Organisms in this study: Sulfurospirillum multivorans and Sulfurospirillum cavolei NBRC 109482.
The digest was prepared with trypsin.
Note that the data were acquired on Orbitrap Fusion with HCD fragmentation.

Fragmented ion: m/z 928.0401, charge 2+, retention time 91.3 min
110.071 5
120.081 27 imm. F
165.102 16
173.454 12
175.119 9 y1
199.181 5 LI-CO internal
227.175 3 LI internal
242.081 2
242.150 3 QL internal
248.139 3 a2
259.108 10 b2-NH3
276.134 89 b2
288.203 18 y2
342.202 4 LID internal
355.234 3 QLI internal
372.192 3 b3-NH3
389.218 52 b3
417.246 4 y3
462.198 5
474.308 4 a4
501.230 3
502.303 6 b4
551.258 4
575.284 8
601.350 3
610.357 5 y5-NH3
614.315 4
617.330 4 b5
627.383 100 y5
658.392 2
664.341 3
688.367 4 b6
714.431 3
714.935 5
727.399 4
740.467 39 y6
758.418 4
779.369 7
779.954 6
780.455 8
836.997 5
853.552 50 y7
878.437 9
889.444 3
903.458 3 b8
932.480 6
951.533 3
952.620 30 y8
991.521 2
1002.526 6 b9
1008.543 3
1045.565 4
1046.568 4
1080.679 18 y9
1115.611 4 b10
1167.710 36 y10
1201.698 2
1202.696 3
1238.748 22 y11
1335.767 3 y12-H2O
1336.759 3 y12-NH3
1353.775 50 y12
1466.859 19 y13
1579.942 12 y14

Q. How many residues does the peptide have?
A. It has 16 residues.

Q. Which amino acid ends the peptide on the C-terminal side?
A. Residue: arginine (R).

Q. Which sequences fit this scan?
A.
1. FQLIDASQVLLPLEIR (very strong, 99%)

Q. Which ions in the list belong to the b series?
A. b2, b3, b4, b5, b6, b8, b9 and b10.

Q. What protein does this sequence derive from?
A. Membrane protein insertase YidC (yidC, A0AA86AM83, Sulfurospirillum multivorans), residues 115 to 130.

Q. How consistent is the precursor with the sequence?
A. With a calculated m/z of 928.0380, the error comes to +2.2 ppm.